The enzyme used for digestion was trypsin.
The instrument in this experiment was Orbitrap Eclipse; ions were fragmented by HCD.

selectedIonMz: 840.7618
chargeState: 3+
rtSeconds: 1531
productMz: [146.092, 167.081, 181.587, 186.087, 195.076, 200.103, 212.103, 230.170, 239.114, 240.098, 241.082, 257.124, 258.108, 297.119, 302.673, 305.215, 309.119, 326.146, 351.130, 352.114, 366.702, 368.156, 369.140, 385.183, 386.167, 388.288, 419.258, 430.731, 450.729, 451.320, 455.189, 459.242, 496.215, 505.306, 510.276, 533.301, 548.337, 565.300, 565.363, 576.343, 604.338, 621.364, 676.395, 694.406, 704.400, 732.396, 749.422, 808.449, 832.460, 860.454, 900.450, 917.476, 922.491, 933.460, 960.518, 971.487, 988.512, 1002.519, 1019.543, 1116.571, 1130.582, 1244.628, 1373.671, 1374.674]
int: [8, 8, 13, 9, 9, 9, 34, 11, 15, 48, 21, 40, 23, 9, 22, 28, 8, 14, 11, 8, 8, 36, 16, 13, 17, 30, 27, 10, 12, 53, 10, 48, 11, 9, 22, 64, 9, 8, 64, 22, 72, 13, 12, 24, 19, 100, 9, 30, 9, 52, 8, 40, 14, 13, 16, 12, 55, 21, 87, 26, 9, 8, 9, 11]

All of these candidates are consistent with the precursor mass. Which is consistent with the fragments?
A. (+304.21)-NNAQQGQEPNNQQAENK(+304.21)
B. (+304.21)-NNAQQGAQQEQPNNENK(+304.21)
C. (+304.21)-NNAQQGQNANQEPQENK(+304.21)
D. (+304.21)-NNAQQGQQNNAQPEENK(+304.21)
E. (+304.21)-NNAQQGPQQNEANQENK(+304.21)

Candidate B.

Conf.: secure, 99%
Fragment annotation: 186.09 (int NA); 200.10 (int AQ); 212.10 (int PN); 240.10 (int QE-H2O); 257.12 (int QQ); 258.11 (int QE); 305.22 (whole tag); 326.15 (int PNN); 368.16 (int QQE-H2O); 385.18 (int AQQG); 386.17 (int QQE); 419.26 (b1); 451.32 (y1); 455.19 (int PNNE); 505.31 (a2); 510.28 (y6++); 533.30 (b2); 548.34 (y2-NH3); 565.30 (y7-H2O++); 565.36 (y2); 576.34 (a3); 604.34 (b3); 676.40 (y3-H2O); 694.41 (y3); 704.40 (a4); 732.40 (b4); 808.45 (y4); 832.46 (a5); 860.45 (b5); 900.45 (b6-NH3); 917.48 (b6); 922.49 (y5); 960.52 (a7); 971.49 (b7-NH3); 988.51 (b7); 1002.52 (y6-NH3); 1019.54 (y6); 1116.57 (b8); 1130.58 (y7-NH3); 1244.63 (b9); 1373.67 (b10); 1374.67 (b10 13C)